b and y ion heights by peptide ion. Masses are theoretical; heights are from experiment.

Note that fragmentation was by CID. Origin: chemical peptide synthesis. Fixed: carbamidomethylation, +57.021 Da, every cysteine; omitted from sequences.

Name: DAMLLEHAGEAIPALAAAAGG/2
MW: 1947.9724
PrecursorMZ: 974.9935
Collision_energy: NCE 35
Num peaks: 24
346.1721 10 y5
417.2092 30 y6
530.2933 10 y7
698.3832 629 y9
710.3505 20 b14^2
766.8925 30 b15^2
802.4111 60 b16^2
811.4672 60 y10
837.9296 170 b17^2
873.4482 150 b18^2
881.4186 180 b8
882.5043 30 y11
908.9667 250 b19^2
937.4775 200 b20^2
938.4400 40 b9
1067.4827 40 b10
1068.5684 20 y13
1138.5198 90 b11
1139.6055 40 y14
1251.6038 999 b12
1419.6937 20 b14
1532.7777 60 b15
1603.8148 40 b16
1674.8519 10 b17

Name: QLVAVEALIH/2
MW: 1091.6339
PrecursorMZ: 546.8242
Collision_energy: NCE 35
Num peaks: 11
242.1499 100 b2
269.1608 50 y2
341.2183 300 b3
382.2449 150 y3
426.2529 200 y8^2
453.2820 250 y4
511.3239 100 b5
582.3246 999 y5
681.3930 500 y6
752.4301 450 y7
851.4985 350 y8

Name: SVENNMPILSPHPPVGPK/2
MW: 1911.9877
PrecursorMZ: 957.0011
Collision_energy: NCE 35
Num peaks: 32
301.1870 20 y3
400.2554 30 y4
430.1932 20 b4
497.3082 30 y5
544.2361 40 b5
571.3400 20 y11^2
594.3610 330 y6
619.8664 70 y12^2
675.2767 140 b6
685.3867 20 y13^2
708.8506 10 b13^2
731.4199 60 y7
742.4081 20 y14^2
772.3294 20 b7
799.4296 70 y15^2
806.9113 20 b15^2
828.4727 300 y8
863.9509 100 y16^2
883.9484 40 b17^2
885.4135 30 b8
913.4851 50 y17^2
915.5047 370 y9
998.4976 50 b9
1028.5887 180 y10
1085.5295 40 b10
1141.6729 50 y11
1238.7256 999 y12
1319.6412 240 b12
1369.7661 80 y13
1483.8090 30 y14
1612.8152 30 b15
1669.8367 10 b16

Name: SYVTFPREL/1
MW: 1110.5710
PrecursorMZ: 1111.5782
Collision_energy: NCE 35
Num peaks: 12
350.1711 15 b3
417.2456 29 y3
451.2187 118 b4
514.2984 617 y4
598.2871 118 b5
661.3668 309 y5
695.3399 29 b6
762.4145 206 y6
851.4410 984 b7
861.4828 162 y7
980.4836 999 b8
1024.5463 88 y8

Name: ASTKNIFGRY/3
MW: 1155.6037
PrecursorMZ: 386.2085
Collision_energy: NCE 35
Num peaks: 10
159.0764 83 b2
271.6397 208 y4^2
308.1767 83 b6^2
395.2037 666 y3
449.2507 42 y7^2
499.7745 999 y8^2
502.2620 42 b5
542.2722 333 y4
543.2905 416 y9^2
615.3461 250 b6

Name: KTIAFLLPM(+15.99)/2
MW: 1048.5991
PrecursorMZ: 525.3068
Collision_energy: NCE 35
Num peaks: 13
166.0532 60 y1
263.1060 899 y2
343.2340 20 b3
376.1901 240 y3
414.2711 70 b4
442.7838 30 b8^2
489.2741 200 y4
561.3395 270 b5
636.3425 70 y5
674.4236 220 b6
707.3796 30 y6
787.5076 999 b7
884.5604 20 b8

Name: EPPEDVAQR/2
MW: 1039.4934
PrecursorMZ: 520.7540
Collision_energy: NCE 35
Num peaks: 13
175.1190 110 y1
227.1026 70 b2
303.1775 220 y2
324.1554 20 b3
374.2146 789 y3
407.7063 999 y7^2
453.1980 10 b4
456.2327 40 y8^2
473.2831 140 y4
588.3100 140 y5
667.2933 10 b6
717.3526 30 y6
814.4053 110 y7